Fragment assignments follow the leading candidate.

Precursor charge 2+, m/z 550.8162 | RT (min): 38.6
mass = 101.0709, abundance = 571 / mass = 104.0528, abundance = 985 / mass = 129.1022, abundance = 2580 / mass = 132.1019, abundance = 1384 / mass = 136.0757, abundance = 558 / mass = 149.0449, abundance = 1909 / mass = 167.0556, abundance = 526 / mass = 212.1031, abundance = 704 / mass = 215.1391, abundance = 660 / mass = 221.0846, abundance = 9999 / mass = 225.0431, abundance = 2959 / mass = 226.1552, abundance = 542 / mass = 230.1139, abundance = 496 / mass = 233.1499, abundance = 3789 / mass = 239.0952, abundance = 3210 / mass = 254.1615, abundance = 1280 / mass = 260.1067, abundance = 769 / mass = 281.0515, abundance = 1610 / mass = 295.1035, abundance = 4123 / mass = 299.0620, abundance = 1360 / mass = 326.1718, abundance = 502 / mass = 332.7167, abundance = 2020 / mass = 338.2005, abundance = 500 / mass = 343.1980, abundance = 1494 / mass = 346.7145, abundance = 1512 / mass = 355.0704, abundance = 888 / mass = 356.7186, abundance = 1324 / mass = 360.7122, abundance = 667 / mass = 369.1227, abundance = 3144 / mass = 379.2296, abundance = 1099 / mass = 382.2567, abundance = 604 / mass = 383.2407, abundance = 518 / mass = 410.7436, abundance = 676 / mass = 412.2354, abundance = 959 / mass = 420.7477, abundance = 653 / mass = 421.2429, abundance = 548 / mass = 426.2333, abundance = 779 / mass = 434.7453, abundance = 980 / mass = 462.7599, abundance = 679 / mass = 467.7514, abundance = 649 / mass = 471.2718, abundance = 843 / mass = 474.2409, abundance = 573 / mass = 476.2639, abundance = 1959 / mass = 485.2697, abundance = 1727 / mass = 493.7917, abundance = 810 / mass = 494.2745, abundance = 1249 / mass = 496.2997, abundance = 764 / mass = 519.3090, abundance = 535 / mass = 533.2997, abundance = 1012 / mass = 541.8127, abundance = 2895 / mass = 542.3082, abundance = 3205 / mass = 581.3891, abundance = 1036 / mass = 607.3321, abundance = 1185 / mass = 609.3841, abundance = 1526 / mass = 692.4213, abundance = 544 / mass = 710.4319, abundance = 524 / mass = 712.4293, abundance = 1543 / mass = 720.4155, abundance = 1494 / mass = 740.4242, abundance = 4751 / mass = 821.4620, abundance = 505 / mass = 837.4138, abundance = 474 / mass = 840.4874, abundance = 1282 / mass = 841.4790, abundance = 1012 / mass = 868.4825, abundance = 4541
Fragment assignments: y1 +L 132.1019, y2 +T 233.1499, b2 +RP 254.1615, b3 +K 382.2567, b4 +N 496.2997, b5 +L 609.3841, b6 +M 740.4242, b7 +Q 868.4825, b7++ 434.7453, b8++ +T 485.2697, y2-H2O 215.1391, y3-H2O 343.1980, y4-H2O 474.2409, b7-NH3++ 426.2333, b8-H2O++ 476.2639, a5 581.3891, a6 712.4293, a7 840.4874, parent-H2O++ 541.8127, parent-NH3++ 542.3082, imm. Q 101.0709, imm. M 104.0528
Sequences that fit: {"RPKNLMQTL": "confident"}
Formula: C47H85N15O13S
Precursor mass error: +0.6 ppm
Bonds covered: 7 of 8
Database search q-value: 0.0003
From protein: PALM2-AKAP2 fusion protein (PALM2AKAP2, Q9Y2D5)
Protein positions: 1031-1039
Protein's organism: Homo sapiens
Precursor neutral mass: 1099.618 Da
Order not fixed by the main ion series: R1-P2

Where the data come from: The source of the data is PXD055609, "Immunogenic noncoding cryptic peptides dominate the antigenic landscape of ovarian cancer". Organism(s): Homo sapiens. Experimental condition: clinical group: metastatic ovarian cancer; extract: HLA class I immunopeptidome. No digest: the peptides were measured without adding a protease. Instrument: Orbitrap Eclipse (fragmentation by HCD).